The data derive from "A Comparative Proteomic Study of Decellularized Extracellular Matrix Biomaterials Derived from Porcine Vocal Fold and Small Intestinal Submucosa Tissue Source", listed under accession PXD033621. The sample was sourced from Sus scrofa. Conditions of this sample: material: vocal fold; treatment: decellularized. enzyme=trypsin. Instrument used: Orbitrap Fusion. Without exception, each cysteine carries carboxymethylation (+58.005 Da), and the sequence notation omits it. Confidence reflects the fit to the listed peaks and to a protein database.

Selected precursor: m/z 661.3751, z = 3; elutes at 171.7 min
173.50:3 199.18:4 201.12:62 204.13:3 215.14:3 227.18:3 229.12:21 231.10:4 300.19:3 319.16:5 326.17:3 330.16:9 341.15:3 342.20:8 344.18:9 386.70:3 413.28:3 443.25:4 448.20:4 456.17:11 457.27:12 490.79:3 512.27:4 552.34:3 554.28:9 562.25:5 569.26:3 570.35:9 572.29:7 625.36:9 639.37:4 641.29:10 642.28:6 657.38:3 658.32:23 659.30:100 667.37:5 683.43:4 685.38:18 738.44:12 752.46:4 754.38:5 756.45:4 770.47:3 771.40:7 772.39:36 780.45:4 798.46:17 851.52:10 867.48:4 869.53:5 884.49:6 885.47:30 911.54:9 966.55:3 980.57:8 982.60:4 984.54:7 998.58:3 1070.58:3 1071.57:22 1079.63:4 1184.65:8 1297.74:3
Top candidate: DIITEILISVLLPNEN[Deamidated]GK
Estimated confidence: firm, 98%
Chemical formula: C89H152N20O30 | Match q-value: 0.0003 | Protein: BPI fold containing family B member 1 (BPIFB1, A0A4X1T1S8) | Protein's organism: Sus scrofa | Neutral mass: 1981.103 Da | Order taken from the database: D1-I2, G17-K18
Peak identities: y(6) (659.30) | a(2) (201.12) | y(7) (772.39) | y(8) (885.47) | y(10) (1071.57) | b(2) (229.12) | b(6) (685.38) | b(7) (798.46) | IITE internal (457.27) | PNEN[Deamidated] internal (456.17) | y(6)-H2O (641.29) | b(5)-H2O (554.28) | y(6)++ (330.16) | b(8) (911.54) | ITE internal (344.18) | b(9)-H2O (980.57) | y(11) (1184.65) | b(3) (342.20) | y(9) (984.54) | b(5) (572.29) | y(3) (319.16) | y(5) (562.25) | b(6)-H2O (667.37) | b(10)-H2O (1079.63) | II-CO internal (199.18) | b(7)-H2O (780.45) | y(4) (448.20) | b(4) (443.25) | TE internal (231.10) | y(12) (1297.74) | y(2) (204.13) | a(6) (657.38) | ISV internal (300.19) | II internal (227.18) | a(7) (770.47) | ITE-H2O internal (326.17) | PNE internal (341.15) | b(9) (998.58) | LISV internal (413.28) | IT internal (215.14) | y(7)++ (386.70)